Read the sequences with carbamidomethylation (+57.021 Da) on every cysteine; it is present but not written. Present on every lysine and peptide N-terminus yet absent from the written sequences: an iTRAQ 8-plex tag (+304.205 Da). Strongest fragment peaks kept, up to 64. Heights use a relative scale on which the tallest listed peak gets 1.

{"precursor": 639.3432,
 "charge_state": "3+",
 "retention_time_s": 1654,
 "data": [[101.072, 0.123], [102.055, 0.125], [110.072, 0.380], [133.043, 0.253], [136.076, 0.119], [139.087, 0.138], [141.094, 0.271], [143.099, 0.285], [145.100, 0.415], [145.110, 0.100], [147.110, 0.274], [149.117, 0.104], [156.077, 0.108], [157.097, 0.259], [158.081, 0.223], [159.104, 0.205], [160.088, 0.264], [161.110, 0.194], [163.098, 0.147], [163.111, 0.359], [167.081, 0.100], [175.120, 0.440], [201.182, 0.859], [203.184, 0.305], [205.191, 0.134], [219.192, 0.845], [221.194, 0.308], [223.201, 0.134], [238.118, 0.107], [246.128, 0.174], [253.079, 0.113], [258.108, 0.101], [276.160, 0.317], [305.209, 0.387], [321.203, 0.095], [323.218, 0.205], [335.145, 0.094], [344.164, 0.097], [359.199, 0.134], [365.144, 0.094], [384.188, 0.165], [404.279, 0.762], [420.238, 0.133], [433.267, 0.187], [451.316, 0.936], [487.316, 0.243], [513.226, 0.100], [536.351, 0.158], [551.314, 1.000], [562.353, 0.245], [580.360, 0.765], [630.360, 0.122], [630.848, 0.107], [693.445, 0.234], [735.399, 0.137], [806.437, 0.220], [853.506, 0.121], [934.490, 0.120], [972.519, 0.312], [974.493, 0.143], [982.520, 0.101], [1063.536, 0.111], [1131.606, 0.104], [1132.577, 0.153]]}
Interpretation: VM[Oxidation]PSAQECIEK - 99%
Modifications: oxidation on M2
Chemical formula: C67[13C]14H138N20[15N]2O26S2
Calculated monoisotopic mass: 1915.0004 Da
Source protein: Septin-type G domain-containing protein (C7M84_002065, A0A3R7MDV7)
Protein's organism: Penaeus vannamei
Residues the ladder does not order: P3-S4
Fragment matches: Q immonium = 101.072, E immonium = 102.055, C(cam) immonium = 133.043, intact tag = 305.209, int. PSAQ = 384.188, b1 = 404.279, y1 = 451.316, b2-CH4SO = 487.316, int. PSAQE = 513.226, b2 = 551.314, y2-H2O = 562.353, y2 = 580.360, b3-H2O = 630.360, y3 = 693.445, b4 = 735.399, b5 = 806.437, b6 = 934.490, y5 = 982.520, b7 = 1063.536

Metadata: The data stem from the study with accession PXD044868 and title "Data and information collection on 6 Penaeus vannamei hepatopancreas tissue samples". The biological source of the sample is Penaeus vannamei. Sample conditions: material: hepatopancreas; treatment: white spot syndrome virus infection; time: 12 h post infection. The proteins were cleaved with trypsin. For these measurements the instrument was Q Exactive HF.